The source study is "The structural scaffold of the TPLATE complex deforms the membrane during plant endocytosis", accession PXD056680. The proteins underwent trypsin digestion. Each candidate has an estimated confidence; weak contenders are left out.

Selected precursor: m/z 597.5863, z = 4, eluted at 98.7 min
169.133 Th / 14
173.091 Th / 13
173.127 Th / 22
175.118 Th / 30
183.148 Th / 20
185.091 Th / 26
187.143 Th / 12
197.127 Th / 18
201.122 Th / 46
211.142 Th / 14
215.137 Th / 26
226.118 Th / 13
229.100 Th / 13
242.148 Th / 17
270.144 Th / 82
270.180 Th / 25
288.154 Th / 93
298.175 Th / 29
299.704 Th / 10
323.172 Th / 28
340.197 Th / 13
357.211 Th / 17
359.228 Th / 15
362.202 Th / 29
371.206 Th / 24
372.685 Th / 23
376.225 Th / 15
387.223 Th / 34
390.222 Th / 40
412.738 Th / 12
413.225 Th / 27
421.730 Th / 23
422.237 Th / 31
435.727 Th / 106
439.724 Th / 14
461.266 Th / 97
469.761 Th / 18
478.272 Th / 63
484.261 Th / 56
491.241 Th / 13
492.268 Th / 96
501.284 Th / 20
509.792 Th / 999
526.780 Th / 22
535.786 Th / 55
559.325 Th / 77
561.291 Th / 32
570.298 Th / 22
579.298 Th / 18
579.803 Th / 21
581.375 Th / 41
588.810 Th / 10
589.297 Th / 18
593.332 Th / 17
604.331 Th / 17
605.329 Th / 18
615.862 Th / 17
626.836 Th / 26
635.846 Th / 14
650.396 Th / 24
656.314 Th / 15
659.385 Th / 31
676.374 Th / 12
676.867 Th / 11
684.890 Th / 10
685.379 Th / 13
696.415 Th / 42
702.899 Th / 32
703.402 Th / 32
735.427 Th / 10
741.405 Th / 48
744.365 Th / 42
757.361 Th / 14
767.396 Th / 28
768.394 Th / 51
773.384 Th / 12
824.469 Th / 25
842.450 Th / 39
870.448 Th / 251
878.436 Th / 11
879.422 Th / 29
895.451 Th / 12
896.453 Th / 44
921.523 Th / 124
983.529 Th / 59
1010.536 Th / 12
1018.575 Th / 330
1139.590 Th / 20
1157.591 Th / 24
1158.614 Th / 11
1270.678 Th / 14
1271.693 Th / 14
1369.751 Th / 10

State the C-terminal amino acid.
Arginine [R].

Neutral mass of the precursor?
The m/z less the proton mass (1.00728), all multiplied by 4, is 2386.316 Da.

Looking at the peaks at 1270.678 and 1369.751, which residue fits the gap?
The spacing of 99.073 matches valine (V), whose residue mass is 99.068.

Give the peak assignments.
mz,ion
175.118,y1
413.225,y3
484.261,y4
696.415,y6
824.469,y7
412.738,y7(2+)
921.523,y8
461.266,y8(2+)
1018.575,y9
509.792,y9(2+)
340.197,y9(3+)
559.325,y10(2+)
615.862,y11(2+)
659.385,y12(2+)
702.899,y13(2+)
215.137,b2
581.375,b5
741.405,b6
371.206,b6(2+)
870.448,b7
435.727,b7(2+)
983.529,b8
492.268,b8(2+)
535.786,b9(2+)
1157.591,b10
579.298,b10(2+)
1270.678,b11
635.846,b11(2+)
1369.751,b12
685.379,b12(2+)
197.127,b2-H2O
362.202,b6-H2O(2+)
526.780,b9-H2O(2+)
1139.590,b10-H2O
570.298,b10-H2O(2+)
626.836,b11-H2O(2+)
676.374,b12-H2O(2+)
676.867,b12-NH3(2+)
187.143,a2
842.450,a7
593.332,prec-NH3(4+)
173.091,AT internal
173.127,LS-CO internal
183.148,PL-CO internal
201.122,LS internal
211.142,PL internal
226.118,PQ internal
270.144,LSS-H2O internal
288.154,LSS internal
323.172,PPQ internal
387.223,SSLV internal
422.237,VPPQ internal
579.803,b10(2+) 13C
703.402,y13(2+) 13C

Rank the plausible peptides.
LTRPLC[Carbamidomethyl]ELSSLVPPQVLATHR - 99%

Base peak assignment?
m/z 509.792 = y9(2+); the last 9 residues (PPQVLATHR), charge 2+.

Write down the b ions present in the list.
b2, b5, b6, b7, b8, b9, b10, b11 and b12.

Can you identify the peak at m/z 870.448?
The annotation at m/z 870.448 is b7, which stands for the first 7 residues (LTRPLCE), charge 1+.